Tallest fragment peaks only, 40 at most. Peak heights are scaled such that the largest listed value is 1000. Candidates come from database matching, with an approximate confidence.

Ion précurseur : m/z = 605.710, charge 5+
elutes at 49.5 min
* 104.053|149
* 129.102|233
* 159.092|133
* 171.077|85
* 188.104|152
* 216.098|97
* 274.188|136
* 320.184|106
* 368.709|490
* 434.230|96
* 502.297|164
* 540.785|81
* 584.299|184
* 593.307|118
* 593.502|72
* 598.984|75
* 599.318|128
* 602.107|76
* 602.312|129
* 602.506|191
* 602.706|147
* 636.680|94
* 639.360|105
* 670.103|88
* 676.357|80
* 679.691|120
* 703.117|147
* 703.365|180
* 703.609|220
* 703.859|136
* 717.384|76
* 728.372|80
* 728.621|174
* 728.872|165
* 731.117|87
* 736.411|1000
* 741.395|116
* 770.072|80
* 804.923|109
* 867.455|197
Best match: NTDEEKSALELWKEALSNVMPHVEVR
Match probability: 0.99
Formula: C131H210N36O44S
Source protein: Small ribosomal subunit protein uS7 (rpsG, F0REY9)
Position in protein: 53-78
Precursor neutral mass: 3023.514 Da
Order not fixed by the main ion series: N1-T2, D3-K6, S7-A8, K13-E14, A15-L16, N18-V19, V23-E24, V25-R26
Assigned peaks: 104.053 M immonium; 159.092 W immonium; 188.104 a2; 216.098 b2; 274.188 y2; 320.184 y5++; 368.709 y6++; 434.230 y7++; 502.297 y4; 540.785 y9++; 584.299 y10++; 598.984 y15+++; 599.318 y15+++ 13C; 602.107 precursor-H2O^5; 602.312 precursor-NH3^5; 636.680 y16+++; 639.360 y5; 676.357 y12++; 679.691 y17+++; 717.384 y18+++; 736.411 y6; 770.072 y20+++; 804.923 y14++; 867.455 y7

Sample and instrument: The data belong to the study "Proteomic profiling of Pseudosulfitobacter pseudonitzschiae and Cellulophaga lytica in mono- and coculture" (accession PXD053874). Species in the dataset: Cellulophaga lytica and Pseudosulfitobacter pseudonitzschiae. The digest was prepared with trypsin. The fragmentation method was HCD, and the measurements were made on Orbitrap Exploris 480.